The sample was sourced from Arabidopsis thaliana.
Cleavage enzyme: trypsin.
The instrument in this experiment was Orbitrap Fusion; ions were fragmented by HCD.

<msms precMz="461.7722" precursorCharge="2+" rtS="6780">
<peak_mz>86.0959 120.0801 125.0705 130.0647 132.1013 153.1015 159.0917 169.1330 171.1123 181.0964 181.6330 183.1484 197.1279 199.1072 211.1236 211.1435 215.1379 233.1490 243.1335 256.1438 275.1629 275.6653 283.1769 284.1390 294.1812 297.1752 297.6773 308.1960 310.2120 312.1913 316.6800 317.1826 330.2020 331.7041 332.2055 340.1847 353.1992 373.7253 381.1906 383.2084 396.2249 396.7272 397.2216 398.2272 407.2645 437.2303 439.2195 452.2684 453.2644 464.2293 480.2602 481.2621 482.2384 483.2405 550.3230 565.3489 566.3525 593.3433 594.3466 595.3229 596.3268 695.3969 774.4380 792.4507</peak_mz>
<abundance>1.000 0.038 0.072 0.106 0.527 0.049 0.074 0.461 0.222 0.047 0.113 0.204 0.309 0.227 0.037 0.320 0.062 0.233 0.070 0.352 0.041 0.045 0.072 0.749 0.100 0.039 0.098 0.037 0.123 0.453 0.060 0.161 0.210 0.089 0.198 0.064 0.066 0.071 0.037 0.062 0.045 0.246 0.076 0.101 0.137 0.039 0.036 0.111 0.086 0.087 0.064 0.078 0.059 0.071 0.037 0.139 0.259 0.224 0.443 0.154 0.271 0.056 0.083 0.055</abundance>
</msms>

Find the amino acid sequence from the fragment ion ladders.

A precursor at m/z 461.7722 with charge 2+ means a neutral mass of 921.530 Da.

y-ion series, C-terminus onward, starting at 19.018 (water plus a proton):
y1 132.1013: +113.0835 = L/I
y2 233.1490: +101.0477 = T
y3 330.2020: +97.0530 = P
Last y -> MH+ (whole peptide): 592.34 = an open gap

The b series goes from the N-terminus, and its starting value is a proton (1.007):
b2 211.1435: +210.1362 = tentatively L/I + P, order unknown
b3 310.2120: +99.0685 = V
b4 407.2645: +97.0525 = P
b5 593.3433: +186.0788 = W
From the last b ion up to MH+ less water: 311.18 = an open gap

That gives [210.1362]VPWPTL; these steps do not settle the rest. Read L as L or I.

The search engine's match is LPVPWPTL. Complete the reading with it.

210.1362 Da is LP, whose residues add up to 210.137.
The whole peptide comes to 921.532 Da, against 921.530 measured.

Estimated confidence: 0.99
Matched peaks: 132.1013 is y1 | 233.1490 is y2 | 330.2020 is y3 | 211.1435 is b2 | 310.2120 is b3 | 407.2645 is b4 | 593.3433 is b5 | 215.1379 is y2-H2O | 312.1913 is y3-H2O | 595.3229 is y5-H2O | 183.1484 is a2 | 565.3489 is a5 | 294.1812 is int. PVP | 381.1906 is int. PWP | 383.2084 is int. VPW | 480.2602 is int. PVPW | 482.2384 is int. PWPT | 86.0959 is Imm-L/I | 159.0917 is Imm-W